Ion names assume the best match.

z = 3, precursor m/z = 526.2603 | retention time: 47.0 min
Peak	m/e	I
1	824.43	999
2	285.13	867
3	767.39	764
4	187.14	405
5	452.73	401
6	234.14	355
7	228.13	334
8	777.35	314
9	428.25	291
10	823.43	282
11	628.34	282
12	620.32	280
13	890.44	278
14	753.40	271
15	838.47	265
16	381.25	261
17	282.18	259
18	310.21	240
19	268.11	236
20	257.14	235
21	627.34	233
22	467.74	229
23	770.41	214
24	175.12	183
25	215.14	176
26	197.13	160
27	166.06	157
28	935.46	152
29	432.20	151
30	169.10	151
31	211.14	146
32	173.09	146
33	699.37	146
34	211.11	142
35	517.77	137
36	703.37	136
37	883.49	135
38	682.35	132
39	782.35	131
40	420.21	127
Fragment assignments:
- a(2), 173.09
- y(2), 234.14
- y(7), 777.35
- y(8), 890.44
Best match: EAVSSNVIDYGHASK
Estimated confidence: 60%
Alternatives: anything else 40%

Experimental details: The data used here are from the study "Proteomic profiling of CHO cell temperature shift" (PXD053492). The sample is from Cricetulus griseus. Recorded for this sample: strain: CHO-K1 (monoclonal antibody producing); material: cells; medium: SFM-II; treatment: temperature shift to 31 °C. Cleaved with trypsin. MS/MS on Orbitrap Eclipse, fragmentation by HCD.